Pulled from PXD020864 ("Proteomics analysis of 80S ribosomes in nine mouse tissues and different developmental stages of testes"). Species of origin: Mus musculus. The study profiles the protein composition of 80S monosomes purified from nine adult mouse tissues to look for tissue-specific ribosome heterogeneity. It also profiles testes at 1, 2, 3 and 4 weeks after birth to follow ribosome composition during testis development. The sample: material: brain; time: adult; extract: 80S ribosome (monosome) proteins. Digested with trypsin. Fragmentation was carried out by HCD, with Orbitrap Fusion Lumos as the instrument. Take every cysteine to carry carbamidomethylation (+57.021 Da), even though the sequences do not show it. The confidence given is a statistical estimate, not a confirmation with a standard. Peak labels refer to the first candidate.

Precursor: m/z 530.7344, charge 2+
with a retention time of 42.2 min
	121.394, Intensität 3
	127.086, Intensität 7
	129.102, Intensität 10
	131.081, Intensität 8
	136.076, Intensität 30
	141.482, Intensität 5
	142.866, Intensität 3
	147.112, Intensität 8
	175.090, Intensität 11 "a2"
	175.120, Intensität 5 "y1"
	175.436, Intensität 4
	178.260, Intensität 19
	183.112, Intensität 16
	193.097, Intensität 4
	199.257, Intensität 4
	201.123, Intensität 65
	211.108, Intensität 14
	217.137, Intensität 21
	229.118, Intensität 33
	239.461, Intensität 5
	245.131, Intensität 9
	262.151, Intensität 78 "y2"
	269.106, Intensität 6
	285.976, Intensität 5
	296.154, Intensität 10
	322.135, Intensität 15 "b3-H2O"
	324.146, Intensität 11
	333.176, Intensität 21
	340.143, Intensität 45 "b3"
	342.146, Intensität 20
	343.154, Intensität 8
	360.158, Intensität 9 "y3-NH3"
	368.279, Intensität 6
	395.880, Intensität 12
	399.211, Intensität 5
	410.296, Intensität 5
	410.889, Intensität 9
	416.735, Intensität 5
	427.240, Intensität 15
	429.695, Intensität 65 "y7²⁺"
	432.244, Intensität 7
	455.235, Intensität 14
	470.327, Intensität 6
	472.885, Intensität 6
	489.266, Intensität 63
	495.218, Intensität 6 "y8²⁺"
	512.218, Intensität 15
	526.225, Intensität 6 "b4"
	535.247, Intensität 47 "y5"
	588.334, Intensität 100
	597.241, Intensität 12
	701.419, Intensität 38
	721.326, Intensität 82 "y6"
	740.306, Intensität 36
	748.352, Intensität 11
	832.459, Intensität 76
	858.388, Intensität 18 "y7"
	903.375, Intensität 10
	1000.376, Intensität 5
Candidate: AMHWGTDSR [99%]
Chemical formula: C44H65N15O14S; Theoretical neutral mass: 1059.4556 Da; Backbone bonds with an ion: 6 of 8; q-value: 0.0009; Peptide ends: one end was not made by the enzyme; Residues whose order the peaks leave open: G5-D7